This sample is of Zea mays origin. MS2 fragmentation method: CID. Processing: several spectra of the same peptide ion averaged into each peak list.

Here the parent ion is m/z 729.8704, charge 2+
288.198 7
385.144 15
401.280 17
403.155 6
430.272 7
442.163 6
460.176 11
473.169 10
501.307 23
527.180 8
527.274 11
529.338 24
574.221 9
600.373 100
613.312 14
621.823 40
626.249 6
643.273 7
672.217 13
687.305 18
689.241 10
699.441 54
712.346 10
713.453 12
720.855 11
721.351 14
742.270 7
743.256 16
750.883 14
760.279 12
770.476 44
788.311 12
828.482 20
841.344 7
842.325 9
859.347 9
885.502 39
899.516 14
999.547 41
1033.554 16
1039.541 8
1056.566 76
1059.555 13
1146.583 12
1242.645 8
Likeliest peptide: DTWGNDAVAQLIR (99%)
Modified residues: none | Calculated mass: 1457.7263 Da | Intensity explained: 76% | Bonds covered: 10 of 12 | Residues whose order the peaks leave open: D1-T2, I12-R13
Annotated peaks: 288.198 (y2) | 401.280 (y3) | 529.338 (y4) | 600.373 (y5) | 699.441 (y6) | 770.476 (y7) | 885.502 (y8) | 999.547 (y9) | 1056.566 (y10) | 1242.645 (y11) | 621.823 (y11^2+) | 403.155 (b3) | 460.176 (b4) | 574.221 (b5) | 689.241 (b6) | 760.279 (b7) | 859.347 (b8) | 1039.541 (y10-NH3) | 613.312 (y11-NH3^2+) | 385.144 (b3-H2O) | 442.163 (b4-H2O) | 672.217 (b6-NH3) | 742.270 (b7-H2O) | 743.256 (b7-NH3) | 841.344 (b8-H2O) | 842.325 (b8-NH3) | 720.855 (prec-H2O^2+) | 721.351 (prec-NH3^2+) | 473.169 (internal WGND)